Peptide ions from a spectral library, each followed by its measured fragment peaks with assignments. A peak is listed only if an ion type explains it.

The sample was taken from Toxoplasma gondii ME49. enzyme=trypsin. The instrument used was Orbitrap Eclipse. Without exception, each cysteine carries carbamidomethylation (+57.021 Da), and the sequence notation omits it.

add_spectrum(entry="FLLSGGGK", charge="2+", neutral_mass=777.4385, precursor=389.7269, mz_values=np.array([84.081,86.096,120.081,129.102,130.086,147.113,173.129,186.123,199.181,201.123,204.134,227.176,233.165,243.144,259.103,261.157,318.177,387.199,405.209,500.281,518.293,631.376]), intensity_values=np.array([6.3,36.5,100.0,11.5,3.3,6.7,2.5,3.5,3.4,1.5,8.1,1.1,39.3,1.1,2.8,17.0,18.9,3.3,34.2,4.5,42.2,8.3]), assignment=["imm(K-NH3)","imm(L/I)","imm(F)","y1-H2O","y1-NH3","y1","int LS-CO","y2-H2O","int LL-CO","int LS","y2","int LL","a2","y3-H2O","int SGGG","b2","y4","y5-H2O","y5","b5-H2O","b5","y7"])
Est. probability: 99%

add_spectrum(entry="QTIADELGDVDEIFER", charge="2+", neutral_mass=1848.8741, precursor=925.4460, mz_values=np.array([120.081,175.119,202.118,212.103,230.114,245.077,300.158,316.115,325.189,326.173,343.196,397.209,451.232,511.253,512.241,564.317,641.286,693.357,808.390,907.460,916.943,1022.488,1079.503,1080.506,1192.592,1304.619,1321.640,1436.657,1507.679,1620.751]), intensity_values=np.array([22.7,24.5,11.5,36.8,29.9,11.4,12.0,11.9,23.7,7.3,10.4,13.9,15.7,17.3,17.3,10.3,9.1,29.5,11.0,38.7,47.9,16.3,78.5,100.0,36.8,12.3,20.5,24.5,19.3,9.1]), assignment=["imm(F)","y1","a2","b2-H2O","b2","int DE","int IAD","int ADE","b3-H2O","b3-NH3","b3","b4-NH3","y3","b5-H2O","b5-NH3","y4","b6-NH3","y5","y6","y7","parent-NH3 2+","y8","y9","y9 M+1","y10","y11-NH3","y11","y12","y13","y14"])
Est. probability: 99%

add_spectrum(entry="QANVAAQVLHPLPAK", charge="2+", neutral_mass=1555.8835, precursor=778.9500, mz_values=np.array([101.070,147.112,172.108,182.092,183.076,200.103,285.156,296.135,297.119,314.146,315.203,348.203,356.193,385.220,395.204,396.188,413.215,428.287,466.241,467.226,484.253,525.340,538.264,555.289,572.847,612.846,662.399,665.340,666.321,679.400,764.404,765.389,769.944,775.484,782.416,874.551,877.490,895.498,985.585,1002.610,1014.547,1015.537,1032.558,1073.647,1144.686,1224.686,1225.678,1242.694,1243.752,1357.793]), intensity_values=np.array([3.6,6.5,8.1,6.3,6.8,22.2,6.4,8.4,24.5,24.2,52.0,3.9,3.8,6.3,9.1,24.3,11.2,5.6,3.9,17.1,7.2,45.2,6.9,5.4,4.7,5.9,25.1,5.1,4.0,6.0,3.9,9.1,38.1,18.5,4.4,20.2,7.4,3.8,11.6,23.7,6.7,6.6,7.8,66.2,100.0,5.6,7.3,8.6,17.5,26.8]), assignment=["a1","y1","a2","b2-H2O","b2-NH3","b2","int ANV","b3-H2O","b3-NH3","b3","y3","int LHP","int ANVA","a4","b4-H2O","b4-NH3","b4","y4","b5-H2O","b5-NH3","b5","y5","b6-NH3","b6","y11 2+","b12-H2O 2+","y6","b7-H2O","b7-NH3","y13 2+","b8-H2O","b8-NH3","parent-H2O 2+","y7","b8","y8","b9-H2O","b9","y9-NH3","y9","b10-H2O","b10-NH3","b10","y10","y11","b12-H2O","b12-NH3","b12","y12","y13"])
Est. probability: 99%

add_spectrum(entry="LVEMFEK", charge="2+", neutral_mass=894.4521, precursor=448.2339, mz_values=np.array([84.044,84.081,86.096,102.055,120.081,129.102,130.086,147.113,185.165,201.123,213.160,229.118,233.095,249.124,251.121,258.145,261.091,276.156,277.118,279.117,360.156,390.148,408.159,423.224,537.203,554.264,665.296,683.306,782.373]), intensity_values=np.array([2.8,7.4,100.0,4.4,25.7,11.3,6.1,12.3,62.0,4.3,9.9,7.3,5.4,2.3,3.7,13.2,11.5,13.7,8.1,2.7,3.8,5.2,6.8,20.2,2.0,14.0,13.7,42.9,22.5]), assignment=["imm(E-H2O)","imm(K-NH3)","imm(L/I)","imm(E)","imm(F)","y1-H2O","y1-NH3","y1","a2","int VE-CO","b2","int VE","int EM-CO","int FE-CO","int MF-CO","y2-H2O","int EM","y2","int FE","int MF","int VEM","int EMF-H2O","int EMF","y3","int EMFE","y4","y5-H2O","y5","y6"])
Est. probability: 99%

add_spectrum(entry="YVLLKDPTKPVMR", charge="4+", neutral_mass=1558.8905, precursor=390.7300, mz_values=np.array([136.075,158.092,169.133,171.113,175.119,185.165,197.128,199.108,212.140,213.160,230.150,235.144,242.187,244.129,251.644,263.139,276.831,289.133,306.160,314.135,315.693,327.203,357.213,376.223,405.228,414.742,442.233,470.299,472.256,485.254,502.281,536.303,592.845,630.376,731.424,810.466,811.454,828.475,943.501]), intensity_values=np.array([100.0,2.0,5.5,5.7,16.0,9.8,5.6,7.8,2.7,6.0,7.4,33.8,5.6,7.0,11.7,8.2,2.5,5.8,9.7,3.6,3.1,7.9,8.7,2.0,12.6,18.4,4.2,10.7,5.8,6.5,82.6,6.6,5.6,14.8,17.0,2.8,2.2,41.6,9.5]), assignment=["imm(Y)","y1-NH3","int PV-CO","int PT-CO","y1","int VL-CO","int PV","int PT","int TK-H2O","int VL","int TK","a2","int LK","int KD","y4 2+","b2","y7 3+","y2-NH3","y2","int DPT","y5 2+","int PTK","y6-H2O 2+","b3","y3","y7 2+","int KDPT","int LLKD","y8 2+","y4-NH3","y4","y9 2+","y10 2+","y5","y6","y7-H2O","y7-NH3","y7","y8"])
Est. probability: 99%

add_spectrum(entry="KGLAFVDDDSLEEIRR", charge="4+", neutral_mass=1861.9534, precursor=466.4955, mz_values=np.array([120.080,173.128,175.119,201.124,231.060,242.149,299.209,370.245,408.242,451.758,489.321,509.271,517.315,556.318,557.779,566.785,615.295,615.788,624.299,673.833,685.368]), intensity_values=np.array([71.2,8.0,32.9,7.2,7.3,7.2,6.5,22.4,9.3,58.1,11.9,43.7,73.5,6.9,8.3,45.3,13.5,6.8,100.0,15.7,13.2]), assignment=["imm(F)","int SL-CO","y1","int SL","int DD","int GLA","b3","b4","y6 2+","y7 2+","a5","y8 2+","b5","y4-NH3","y9-H2O 2+","y9 2+","y10-H2O 2+","y10-NH3 2+","y10 2+","y11 2+","y5-NH3"])
Est. probability: 99%